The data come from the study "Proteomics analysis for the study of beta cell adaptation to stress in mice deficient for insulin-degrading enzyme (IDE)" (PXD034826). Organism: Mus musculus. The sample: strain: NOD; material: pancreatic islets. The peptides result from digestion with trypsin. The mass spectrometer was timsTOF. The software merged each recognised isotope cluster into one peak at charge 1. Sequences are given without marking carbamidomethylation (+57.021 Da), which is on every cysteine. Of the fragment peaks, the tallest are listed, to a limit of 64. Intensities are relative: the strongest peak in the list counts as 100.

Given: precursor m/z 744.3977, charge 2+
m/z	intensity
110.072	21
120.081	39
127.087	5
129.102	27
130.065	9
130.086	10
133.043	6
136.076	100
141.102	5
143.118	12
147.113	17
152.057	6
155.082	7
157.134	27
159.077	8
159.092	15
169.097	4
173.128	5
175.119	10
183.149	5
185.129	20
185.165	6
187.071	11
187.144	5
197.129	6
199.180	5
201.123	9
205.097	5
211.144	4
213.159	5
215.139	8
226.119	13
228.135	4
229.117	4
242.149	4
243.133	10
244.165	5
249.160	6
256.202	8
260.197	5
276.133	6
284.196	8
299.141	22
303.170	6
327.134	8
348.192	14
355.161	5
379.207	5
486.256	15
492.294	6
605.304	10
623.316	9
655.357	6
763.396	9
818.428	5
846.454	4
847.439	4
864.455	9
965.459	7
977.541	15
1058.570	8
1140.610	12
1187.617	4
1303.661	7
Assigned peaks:
mz,ion
486.256,y4
623.316,y5 +H
864.455,y7 +QI
977.541,y8 +L
1140.610,y9 +Y
1303.661,y10 +Y
185.129,b2 +AL
348.192,b3 +Y
243.133,y2-H2O
605.304,y5-H2O
846.454,y7-H2O
847.439,y7-NH3
157.134,a2
226.119,int PQ
242.149,int LQ
299.141,int YY-CO
327.134,int YY
355.161,int PQE
379.207,int QIH
492.294,int LQIH
110.072,Imm-H
136.076,Imm-Y
Rank 1: ALYYLQIHPQEL
Probability correct: 99%
Modified residues: none
Molecular formula: C71H106N16O19
Theoretical neutral mass: 1486.7820 Da
Error: -0.8 ppm
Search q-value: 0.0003
Measured neutral mass: 1486.781 Da
Cleavage: one end was not made by the enzyme
Residues the ladder does not order: A1-L2, Q6-I7, P9-L12